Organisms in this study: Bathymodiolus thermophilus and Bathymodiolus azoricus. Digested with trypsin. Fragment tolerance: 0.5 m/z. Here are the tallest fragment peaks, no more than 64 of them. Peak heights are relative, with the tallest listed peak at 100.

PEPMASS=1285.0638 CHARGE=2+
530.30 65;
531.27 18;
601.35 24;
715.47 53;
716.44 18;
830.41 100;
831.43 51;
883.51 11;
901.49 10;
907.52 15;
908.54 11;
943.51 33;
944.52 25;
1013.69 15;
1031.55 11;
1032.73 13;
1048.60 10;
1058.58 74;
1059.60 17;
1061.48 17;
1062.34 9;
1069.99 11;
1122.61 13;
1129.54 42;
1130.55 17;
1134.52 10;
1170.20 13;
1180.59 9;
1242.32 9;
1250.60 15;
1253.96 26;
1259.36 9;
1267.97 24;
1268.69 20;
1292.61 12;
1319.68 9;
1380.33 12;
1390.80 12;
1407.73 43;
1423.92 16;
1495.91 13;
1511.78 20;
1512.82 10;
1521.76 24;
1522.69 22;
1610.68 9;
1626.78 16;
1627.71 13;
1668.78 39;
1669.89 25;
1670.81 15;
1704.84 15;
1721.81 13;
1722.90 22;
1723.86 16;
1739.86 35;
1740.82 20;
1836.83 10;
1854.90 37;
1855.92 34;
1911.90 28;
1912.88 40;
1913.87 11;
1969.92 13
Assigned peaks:
- 530.30: y4
- 601.35: y5
- 830.41: y7
- 943.51: y8
- 1058.58: y9
- 1129.54: y10
- 1292.61: y11
- 1407.73: y12
- 1521.76: y13
- 1668.78: y14
- 1854.90: y16
- 1911.90: y17
- 1013.69: y18++
- 1069.99: y19++
- 1170.20: y21++
- 901.49: b9
- 1048.60: b10
- 1511.78: b14
- 1626.78: b15
- 1739.86: b16
- 883.51: b9-H2O
- 1031.55: b10-NH3
- 1721.81: b16-H2O
- 1722.90: b16-NH3
- 715.47: y6 or b7
- 1134.52: y20++ or a11
- 1836.83: b17-H2O or y16-H2O
- 531.27: y4 M+1
- 831.43: y7 M+1
- 944.52: y8 M+1
- 1059.60: y9 M+1
- 1130.55: y10 M+1
- 1512.82: b14 M+1
- 1522.69: y13 M+1
- 1627.71: b15 M+1
- 1669.89: y14 M+1
- 1723.86: b16-NH3 M+1
- 1740.82: b16 M+1
- 1855.92: y16 M+1
- 1912.88: y17 M+1
Rank 1: VMAEINGGEFNDYADIDNAPEER
Confidence: 0.99
Alternatives: none in contention
Modified residues: none | Chemical formula: C108H161N29O42S | Precursor mass error: +2.2 ppm | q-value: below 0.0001 | Residues whose order the peaks leave open: V1-M2, A3-E4, G8-E9, D17-N18, P20-R23